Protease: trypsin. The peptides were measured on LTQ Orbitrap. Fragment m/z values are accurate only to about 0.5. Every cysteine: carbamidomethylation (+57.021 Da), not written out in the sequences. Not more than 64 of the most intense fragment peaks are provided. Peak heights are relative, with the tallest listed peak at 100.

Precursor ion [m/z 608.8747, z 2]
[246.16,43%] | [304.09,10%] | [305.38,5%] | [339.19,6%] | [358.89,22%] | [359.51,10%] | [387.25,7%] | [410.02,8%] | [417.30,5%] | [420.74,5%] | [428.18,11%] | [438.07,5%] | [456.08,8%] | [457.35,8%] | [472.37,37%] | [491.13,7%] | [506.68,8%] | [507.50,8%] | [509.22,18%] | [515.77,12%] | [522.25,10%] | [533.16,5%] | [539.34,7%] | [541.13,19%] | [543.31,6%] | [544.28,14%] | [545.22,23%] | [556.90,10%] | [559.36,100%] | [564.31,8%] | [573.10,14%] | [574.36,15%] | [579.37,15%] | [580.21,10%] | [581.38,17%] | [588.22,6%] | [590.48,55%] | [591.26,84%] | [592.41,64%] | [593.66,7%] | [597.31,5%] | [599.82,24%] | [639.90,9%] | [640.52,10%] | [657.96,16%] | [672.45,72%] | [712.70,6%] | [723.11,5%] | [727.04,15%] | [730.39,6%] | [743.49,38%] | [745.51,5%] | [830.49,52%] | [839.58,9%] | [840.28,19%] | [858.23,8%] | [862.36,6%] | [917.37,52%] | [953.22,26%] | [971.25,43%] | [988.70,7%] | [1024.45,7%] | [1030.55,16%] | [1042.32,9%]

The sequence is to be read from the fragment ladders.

The precursor at m/z 608.8747, charge 2+, has a neutral mass of 1215.735 Da.

The y ions, taken from the C-terminus, build up from water plus a proton (19.018):
y2 246.16: +227.14 = a gap that fits A + R, or K/Q + V, or L/I + N (order open)
y4 472.37: +226.21 = a gap that fits E + P, or L/I + L/I (order open)
y5 559.36: +86.99 = S
y6 672.45: +113.09 = L/I
y7 743.49: +71.04 = A
y8 830.49: +87.00 = S
y9 917.37: +86.88 = S
y10 1030.55: +113.18 = L/I
Going from the last y ion to the whole peptide (MH+): 186.19 = a gap that fits W, or A + D, or E + G, or S + V (order open)

Reading the b ions from the N-terminus, with a proton (1.007) as the start:
b 387.25: +386.24 = an unread stretch
b 545.22: +157.97 = a gap that fits A + S, or G + T (order open)
b 745.51: +200.29 = a gap that fits A + E, or L/I + S, or T + V (order open)

From these steps alone: <186.19>LSSALS<226.21><227.14>. Leu and Ile weigh the same, so both are written L.

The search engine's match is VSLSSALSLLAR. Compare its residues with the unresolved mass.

186.19: VS, 186.100 by calculation
226.21: LL, 226.168 by calculation
227.14: AR, 227.138 by calculation
Peptide mass: 1215.719 Da (calculated).

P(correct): 0.99
Interpreted peaks:
246.16: y2+
387.25: b4+
456.08: b5-H2O+
472.37: y4+
515.77: y10++
545.22: b6+
559.36: y5+
599.82: parent-H2O++
672.45: y6+
743.49: y7+
745.51: b8+
830.49: y8+
917.37: y9+
1024.45: b11-H2O+
1030.55: y10+